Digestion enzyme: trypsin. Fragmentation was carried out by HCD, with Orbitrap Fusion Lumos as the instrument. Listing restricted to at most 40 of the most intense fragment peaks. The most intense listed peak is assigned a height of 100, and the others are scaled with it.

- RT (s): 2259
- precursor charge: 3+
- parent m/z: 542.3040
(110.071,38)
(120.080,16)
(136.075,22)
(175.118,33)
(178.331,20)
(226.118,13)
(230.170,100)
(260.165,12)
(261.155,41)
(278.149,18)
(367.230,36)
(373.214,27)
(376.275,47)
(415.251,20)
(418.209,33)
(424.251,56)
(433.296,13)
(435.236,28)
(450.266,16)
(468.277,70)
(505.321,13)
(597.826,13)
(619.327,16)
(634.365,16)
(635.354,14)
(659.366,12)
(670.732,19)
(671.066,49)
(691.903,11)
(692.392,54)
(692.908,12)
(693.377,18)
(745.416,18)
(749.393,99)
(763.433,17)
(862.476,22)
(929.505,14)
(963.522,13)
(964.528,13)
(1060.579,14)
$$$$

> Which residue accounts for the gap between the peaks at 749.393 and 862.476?
A difference of 113.083 is observed; it matches leucine or isoleucine (L/I), residue mass 113.084.

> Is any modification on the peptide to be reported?
Yes, modified as follows: a TMT 6/10/11-plex tag on the N-terminus.

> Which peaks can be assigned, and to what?
* 175.118 = y1 +R
* 435.236 = y3 +PY
* 635.354 = y5 +SL
* 749.393 = y7 +GG
* 862.476 = y8 +I
* 963.522 = y9 +T
* 1060.579 = y10 +P
* 367.230 = b1 +[+229.1629]-H
* 468.277 = b2 +T
* 763.433 = b5 +PPT
* 418.209 = y3-NH3
* 450.266 = b2-H2O
* 745.416 = b5-H2O
* 373.214 = b5-H2O 2+
* 110.071 = imm H
* 136.075 = imm Y
* 230.170 = intact tag
* 964.528 = y9 M+1

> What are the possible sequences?
[+229.1629]-HTPPTIGGSLPYR
Posterior probability: 0.99